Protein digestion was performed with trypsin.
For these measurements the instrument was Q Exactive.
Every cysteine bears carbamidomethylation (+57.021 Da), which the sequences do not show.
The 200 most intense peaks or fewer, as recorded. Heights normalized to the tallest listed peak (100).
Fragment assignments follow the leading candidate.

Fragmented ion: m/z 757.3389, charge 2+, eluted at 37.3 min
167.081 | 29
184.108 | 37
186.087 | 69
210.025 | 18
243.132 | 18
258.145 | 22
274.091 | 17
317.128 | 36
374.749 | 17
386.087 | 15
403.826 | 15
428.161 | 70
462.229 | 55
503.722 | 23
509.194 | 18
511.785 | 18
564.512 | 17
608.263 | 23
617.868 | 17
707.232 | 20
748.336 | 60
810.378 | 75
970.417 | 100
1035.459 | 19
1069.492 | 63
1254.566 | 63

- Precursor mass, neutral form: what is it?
  1512.663 Da; that is (m/z − 1.00728) times 2.

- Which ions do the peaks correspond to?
  462.229 = y3+ +WEK, 810.378 = y7+, 970.417 = y8+ +C, 1069.492 = y9+ +V, 1254.566 = y11+ +GQ, 317.128 = b3+ +QMG, 258.145 = y2-H2O+, 428.161 = b4-NH3+, 748.336 = p-H2O++, 186.087 = int GQ

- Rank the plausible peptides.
  QMGQVCGGPHWEK
ID confidence: confident, 99%
Close rivals: none

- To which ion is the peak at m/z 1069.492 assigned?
  m/z 1069.492, ion y9+, the last 9 residues (VCGGPHWEK), charge 1+.